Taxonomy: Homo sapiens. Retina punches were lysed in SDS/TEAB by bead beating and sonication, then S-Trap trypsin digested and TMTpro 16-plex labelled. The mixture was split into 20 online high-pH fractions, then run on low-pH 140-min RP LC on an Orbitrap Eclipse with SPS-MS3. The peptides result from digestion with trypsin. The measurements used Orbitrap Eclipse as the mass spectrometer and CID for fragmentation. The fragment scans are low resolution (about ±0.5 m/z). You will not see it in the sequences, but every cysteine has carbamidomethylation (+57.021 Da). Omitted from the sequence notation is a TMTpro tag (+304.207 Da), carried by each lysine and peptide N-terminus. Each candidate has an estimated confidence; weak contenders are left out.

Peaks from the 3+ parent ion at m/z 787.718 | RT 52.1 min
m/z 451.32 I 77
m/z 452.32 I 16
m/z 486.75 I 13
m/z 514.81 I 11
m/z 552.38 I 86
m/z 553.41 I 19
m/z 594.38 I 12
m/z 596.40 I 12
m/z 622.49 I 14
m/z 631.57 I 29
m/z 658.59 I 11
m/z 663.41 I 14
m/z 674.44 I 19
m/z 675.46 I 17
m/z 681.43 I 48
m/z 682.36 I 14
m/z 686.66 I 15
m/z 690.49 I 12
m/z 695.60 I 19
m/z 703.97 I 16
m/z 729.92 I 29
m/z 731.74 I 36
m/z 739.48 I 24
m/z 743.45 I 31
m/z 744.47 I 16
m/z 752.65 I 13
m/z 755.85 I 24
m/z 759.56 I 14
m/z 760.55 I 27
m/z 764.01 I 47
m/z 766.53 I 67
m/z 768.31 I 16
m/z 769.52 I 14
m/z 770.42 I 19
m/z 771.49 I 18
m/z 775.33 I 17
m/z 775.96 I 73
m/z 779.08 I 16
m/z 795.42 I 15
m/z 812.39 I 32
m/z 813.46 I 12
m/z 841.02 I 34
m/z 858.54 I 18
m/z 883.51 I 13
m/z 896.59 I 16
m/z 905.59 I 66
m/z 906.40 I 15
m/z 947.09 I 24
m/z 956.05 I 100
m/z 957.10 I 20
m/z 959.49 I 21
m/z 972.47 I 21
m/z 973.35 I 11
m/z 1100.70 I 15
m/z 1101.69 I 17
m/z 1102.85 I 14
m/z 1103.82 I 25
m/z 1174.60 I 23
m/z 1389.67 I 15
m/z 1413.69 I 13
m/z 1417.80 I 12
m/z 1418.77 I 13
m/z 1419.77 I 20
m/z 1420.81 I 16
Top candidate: QYFDTSQSQCMETK
Certainty: 99%
PTMs: only the fixed ones | Formula: C88[13C]14H159N21[15N]4O34S2 | Explained intensity: 60% | Cleavages seen: 12 of 13 | Protein match: Zinc transporter ZIP12 (SLC39A12, Q504Y0) | Position in protein: 173-186 | Species: Homo sapiens | Residues whose order the peaks leave open: Q1-Y2
Identified fragments:
- 451.32: y1
- 452.32: y1 isotope
- 486.75: y5 2+
- 552.38: y2
- 553.41: y2 isotope
- 594.38: y7 2+
- 596.40: b2
- 622.49: b8-H2O 2+
- 631.57: b8 2+
- 658.59: y8 2+
- 663.41: y3-H2O
- 681.43: y3
- 682.36: y3 isotope
- 695.60: b9 2+
- 743.45: b3
- 744.47: b3 isotope
- 752.65: y10 2+
- 766.53: b10-H2O 2+
- 775.33: b10 2+
- 795.42: y4-NH3
- 812.39: y4
- 813.46: y4 isotope
- 841.02: b11 2+
- 858.54: b4
- 883.51: y12 2+
- 896.59: b12-H2O 2+
- 905.59: b12 2+
- 947.09: b13-H2O 2+
- 956.05: b13 2+
- 959.49: b5
- 972.47: y5
- 973.35: y5 isotope
- 1174.60: b7
- 1389.67: b9